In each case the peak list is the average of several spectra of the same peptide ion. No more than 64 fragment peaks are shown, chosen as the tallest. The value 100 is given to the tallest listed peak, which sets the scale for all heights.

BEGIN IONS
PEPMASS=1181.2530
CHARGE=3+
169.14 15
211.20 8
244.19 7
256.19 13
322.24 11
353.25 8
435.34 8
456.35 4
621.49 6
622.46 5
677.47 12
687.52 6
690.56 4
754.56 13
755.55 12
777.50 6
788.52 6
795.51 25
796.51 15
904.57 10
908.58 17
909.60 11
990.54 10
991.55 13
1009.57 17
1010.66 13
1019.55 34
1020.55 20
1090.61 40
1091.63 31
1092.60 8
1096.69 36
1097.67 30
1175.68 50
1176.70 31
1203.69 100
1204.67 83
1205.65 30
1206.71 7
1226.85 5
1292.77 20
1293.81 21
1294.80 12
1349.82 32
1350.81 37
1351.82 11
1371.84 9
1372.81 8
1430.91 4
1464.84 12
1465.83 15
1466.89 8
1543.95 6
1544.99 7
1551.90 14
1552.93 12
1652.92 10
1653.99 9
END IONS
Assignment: VREYEVQDAIPASIGFNTSDGPVSTLSSDALFR
Estimated confidence: 0.99
Elemental formula: C155H241N41O54 | Explained intensity: 73%
Peak identities: b2 = 256.19, y2 = 322.24, y3 = 435.34, y5 = 621.49, b5 = 677.47, y6-H2O = 690.56, y7-H2O = 777.50, y7 = 795.51, y7 isotope = 796.51, b7 = 904.57, y8 = 908.58, y8 isotope = 909.60, a8 or y9-H2O = 991.55, y9 = 1009.57, y9 isotope = 1010.66, b8 = 1019.55, b8 isotope = 1020.55, b9 = 1090.61, b9 isotope = 1091.63, y10 = 1096.69, y10 isotope = 1097.67, p-H2O^3+ = 1175.68, b10 = 1203.69, b10 isotope = 1204.67, y24^2+ = 1226.85, y12 = 1292.77, y13 = 1349.82, b12 = 1371.84, b12 isotope = 1372.81, a13 = 1430.91, y14 = 1464.84, a14 = 1543.95, y15 = 1551.90, y15 isotope = 1552.93, y16 = 1652.92, y16 isotope = 1653.99

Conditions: The sample material stems from Zea mays. Fragmentation method: HCD. Fragment tolerance: 0.5 m/z.